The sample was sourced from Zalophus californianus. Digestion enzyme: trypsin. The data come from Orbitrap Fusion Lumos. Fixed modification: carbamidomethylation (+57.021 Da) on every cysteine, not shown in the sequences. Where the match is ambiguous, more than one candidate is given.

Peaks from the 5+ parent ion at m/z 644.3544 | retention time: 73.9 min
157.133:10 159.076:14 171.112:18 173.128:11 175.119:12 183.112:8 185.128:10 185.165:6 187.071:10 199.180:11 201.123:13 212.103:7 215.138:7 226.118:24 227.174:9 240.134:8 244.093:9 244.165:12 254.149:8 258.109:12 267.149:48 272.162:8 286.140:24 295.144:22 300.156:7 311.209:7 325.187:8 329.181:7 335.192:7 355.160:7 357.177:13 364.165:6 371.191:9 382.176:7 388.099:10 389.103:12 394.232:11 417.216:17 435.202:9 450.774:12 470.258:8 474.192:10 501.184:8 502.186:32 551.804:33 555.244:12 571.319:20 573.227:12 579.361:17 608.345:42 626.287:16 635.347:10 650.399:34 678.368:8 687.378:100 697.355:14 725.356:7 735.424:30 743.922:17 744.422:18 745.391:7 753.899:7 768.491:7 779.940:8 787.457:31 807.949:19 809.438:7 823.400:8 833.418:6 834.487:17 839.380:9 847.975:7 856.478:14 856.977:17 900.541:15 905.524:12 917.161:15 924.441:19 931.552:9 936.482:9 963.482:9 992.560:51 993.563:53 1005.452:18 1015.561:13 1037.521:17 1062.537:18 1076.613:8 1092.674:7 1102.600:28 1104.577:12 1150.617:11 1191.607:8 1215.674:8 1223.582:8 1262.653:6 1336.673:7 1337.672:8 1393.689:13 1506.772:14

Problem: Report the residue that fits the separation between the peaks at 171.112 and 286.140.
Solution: Here the gap is 115.028, a match for aspartate (D) with its residue mass of 115.027.

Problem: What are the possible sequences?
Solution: VADALTTAVAHIDDLPGALSALSDLHAYKLR 99%

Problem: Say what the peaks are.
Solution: y12^2+ 687.378, y10^2+ 608.345, y5 650.399, y9^2+ 551.804, y6 787.457, y9 1102.600, int PGA 226.118, b3 286.140, y15^2+ 807.949, y13^2+ isotope 744.422, b2 171.112, y16^2+ isotope 856.977, y4 579.361, y13^2+ 743.922, y7 900.541, b15 1506.772, b14^2+ 697.355, y16^2+ 856.478, int SA 159.076, y8 1015.561, int LS 201.123, b4 357.177, b14 1393.689, y1 175.119, y7^2+ 450.774, int ADA 258.109, y6^2+ 394.232, int LS-CO 173.128, int AD 187.071, int AL 185.128, y11-NH3^2+ 635.347, int AL-CO 157.133, int ADAL 371.191, y10 1215.674, int TAV 272.162, b5 470.258, int TAV-H2O 254.149, int LS-H2O 183.112, y12-H2O^2+ 678.368, a4 329.181, int LT 215.138, int DAL 300.156, b15^2+ 753.899
Probably mixed in: FFSAVSTVLTSK (2+), giving b2 295.144, y3 335.192, b3 382.176, y7 735.424, y8 834.487, y9 905.524, y10 992.560